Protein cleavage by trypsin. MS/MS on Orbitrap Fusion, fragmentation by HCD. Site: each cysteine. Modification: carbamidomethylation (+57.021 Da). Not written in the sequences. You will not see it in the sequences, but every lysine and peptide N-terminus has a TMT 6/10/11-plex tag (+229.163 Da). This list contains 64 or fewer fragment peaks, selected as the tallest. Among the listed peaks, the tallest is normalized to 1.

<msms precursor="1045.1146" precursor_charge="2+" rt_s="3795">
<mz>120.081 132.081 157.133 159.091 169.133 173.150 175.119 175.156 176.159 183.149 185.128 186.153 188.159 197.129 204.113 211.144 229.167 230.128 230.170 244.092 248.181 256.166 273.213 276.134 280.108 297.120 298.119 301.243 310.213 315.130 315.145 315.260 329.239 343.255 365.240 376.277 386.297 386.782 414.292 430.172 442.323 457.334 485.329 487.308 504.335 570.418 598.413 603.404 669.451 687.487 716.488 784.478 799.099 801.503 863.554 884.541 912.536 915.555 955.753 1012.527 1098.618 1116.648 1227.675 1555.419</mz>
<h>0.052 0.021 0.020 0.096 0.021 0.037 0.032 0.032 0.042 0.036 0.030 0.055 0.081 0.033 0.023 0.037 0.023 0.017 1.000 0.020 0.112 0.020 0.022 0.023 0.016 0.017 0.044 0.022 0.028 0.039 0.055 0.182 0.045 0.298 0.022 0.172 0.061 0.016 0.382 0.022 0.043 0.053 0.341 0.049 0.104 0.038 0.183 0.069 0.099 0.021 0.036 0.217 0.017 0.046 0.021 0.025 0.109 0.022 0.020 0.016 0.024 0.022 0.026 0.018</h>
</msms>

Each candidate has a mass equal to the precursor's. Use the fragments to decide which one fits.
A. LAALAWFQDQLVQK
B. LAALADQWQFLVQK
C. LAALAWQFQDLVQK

Option: B; peptide: LAALADQWQFLVQK. b and y ions matched to peaks: 9 for A, 13 for B and 9 for C.

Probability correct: 0.99
Fragment matches: 120.081 imm(F), 157.133 int. AL-CO, 159.091 imm(W), 185.128 int. AL, 230.170 whole tag, 244.092 int. DQ, 256.166 int. AAL, 276.134 int. QF, 315.130 int. ADQ, 315.145 int. QW, 315.260 a1, 343.255 b1, 376.277 y1, 386.297 a2, 414.292 b2, 430.172 int. DQW, 457.334 a3, 485.329 b3, 487.308 y2-NH3, 504.335 y2, 570.418 a4, 598.413 b4, 603.404 y3, 669.451 b5, 716.488 y4, 784.478 b6, 863.554 y5, 884.541 a7, 912.536 b7, 1098.618 b8